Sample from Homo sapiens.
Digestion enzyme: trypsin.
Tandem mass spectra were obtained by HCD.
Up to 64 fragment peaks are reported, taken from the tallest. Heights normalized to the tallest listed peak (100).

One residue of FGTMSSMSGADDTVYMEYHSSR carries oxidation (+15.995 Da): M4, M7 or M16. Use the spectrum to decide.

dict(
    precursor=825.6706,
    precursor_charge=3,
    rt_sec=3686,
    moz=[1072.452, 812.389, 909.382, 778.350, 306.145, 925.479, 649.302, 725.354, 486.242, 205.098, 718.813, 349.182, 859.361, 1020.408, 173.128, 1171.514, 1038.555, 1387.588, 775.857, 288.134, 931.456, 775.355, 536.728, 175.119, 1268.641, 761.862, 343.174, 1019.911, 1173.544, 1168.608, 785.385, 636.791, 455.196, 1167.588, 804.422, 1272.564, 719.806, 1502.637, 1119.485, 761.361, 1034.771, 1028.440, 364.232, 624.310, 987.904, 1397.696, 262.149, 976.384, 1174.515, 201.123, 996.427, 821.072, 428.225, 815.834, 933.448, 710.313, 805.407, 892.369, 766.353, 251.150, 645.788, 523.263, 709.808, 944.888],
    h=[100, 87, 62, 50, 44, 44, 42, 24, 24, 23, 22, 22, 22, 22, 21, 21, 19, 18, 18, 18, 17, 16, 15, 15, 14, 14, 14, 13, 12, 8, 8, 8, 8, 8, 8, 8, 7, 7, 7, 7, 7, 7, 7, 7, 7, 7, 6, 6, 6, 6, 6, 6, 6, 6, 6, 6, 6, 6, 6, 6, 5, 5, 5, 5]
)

Site = M7; peptide = FGTMSSM(+15.99)SGADDTVYMEYHSSR. y17^2 at 976.384 and y18^2 at 1019.911: consistent with M7, not with M4. Modification at M7 explains y15^2 at 859.361, y7 at 909.382 and y8 at 1072.452; modification at M16 does not.

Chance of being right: 0.99
Labelled peaks: y8 = 1072.452, y7 = 909.382, y6 = 778.350, b3 = 306.145, y5 = 649.302, y4 = 486.242, b2 = 205.098, y3 = 349.182, y15^2 = 859.361, y18^2+i = 1020.408, internal TV-CO = 173.128, y9 = 1171.514, y11 = 1387.588, b3-H2O = 288.134, y8^2 = 536.728, y1 = 175.119, y18^2 = 1019.911, y10^2 = 636.791, y7^2 = 455.196, y10 = 1272.564, y12 = 1502.637, y18-CH4SO^2 = 987.904, y2 = 262.149, y17^2 = 976.384, internal TV = 201.123, y14^2 = 815.834, y7-NH3 = 892.369